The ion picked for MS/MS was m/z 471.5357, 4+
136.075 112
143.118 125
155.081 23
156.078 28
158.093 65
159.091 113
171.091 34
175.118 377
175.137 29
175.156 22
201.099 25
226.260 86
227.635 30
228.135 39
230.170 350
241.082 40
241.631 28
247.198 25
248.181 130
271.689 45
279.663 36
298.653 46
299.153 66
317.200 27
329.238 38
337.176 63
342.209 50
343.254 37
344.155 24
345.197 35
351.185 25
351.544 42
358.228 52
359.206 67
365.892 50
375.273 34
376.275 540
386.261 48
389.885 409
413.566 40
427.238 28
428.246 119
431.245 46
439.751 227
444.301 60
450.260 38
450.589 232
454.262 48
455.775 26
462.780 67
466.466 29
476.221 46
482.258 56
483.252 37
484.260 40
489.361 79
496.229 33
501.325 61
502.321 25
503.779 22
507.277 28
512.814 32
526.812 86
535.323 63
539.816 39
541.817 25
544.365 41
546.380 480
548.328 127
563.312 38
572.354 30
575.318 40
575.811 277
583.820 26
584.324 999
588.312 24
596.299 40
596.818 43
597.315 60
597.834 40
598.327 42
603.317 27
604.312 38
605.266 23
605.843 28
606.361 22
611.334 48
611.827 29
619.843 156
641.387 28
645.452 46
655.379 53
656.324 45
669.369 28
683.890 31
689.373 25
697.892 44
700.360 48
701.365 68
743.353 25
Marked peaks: y(1) 376.28, y(2) 489.36, y(3) 546.38, y(4) 645.45, b(2) 2+ 271.69, b(6) 2+ 462.78, b(7) 2+ 526.81, b(7) 3+ 351.54, b(8) 2+ 584.32, b(8) 3+ 389.89, b(9) 2+ 619.84, b(9) 3+ 413.57, b(10) 2+ 669.37, b(11) 2+ 697.89, b(6)-NH3 2+ 454.26, b(8)-H2O 2+ 575.32, b(8)-NH3 2+ 575.81, b(9)-NH3 2+ 611.33, b(11)-NH3 2+ 689.37, AVG internal 228.14, whole tag 230.17
Proposed peptide: (+229.16)-RREPVGQDAVGLK(+229.16)
Conf.: confident
Modifications: a TMT 6/10/11-plex tag on the N-terminus and a TMT 6/10/11-plex tag on K13
Monoisotopic mass: 1882.1154 Da
Error: -0.9 ppm
Share of listed intensity explained: 48%
Backbone bonds with an ion: 8 of 12
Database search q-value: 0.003
Source protein: Neurogenic locus notch homolog protein 2 (NOTCH2, Q04721)
Location: 1726-1738
Taxon: Homo sapiens
Order not fixed by the main ion series: R1-R2, E3-G6

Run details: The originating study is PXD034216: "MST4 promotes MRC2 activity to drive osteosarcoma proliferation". Sample species: Homo sapiens. Conditions of this sample: strain: SaOS-2; material: osteosarcoma cells; tmt mix: MST4 overexpression and empty vector control, three replicates each. The proteins underwent trypsin digestion. The fragmentation method was HCD, and the measurements were made on Orbitrap Fusion.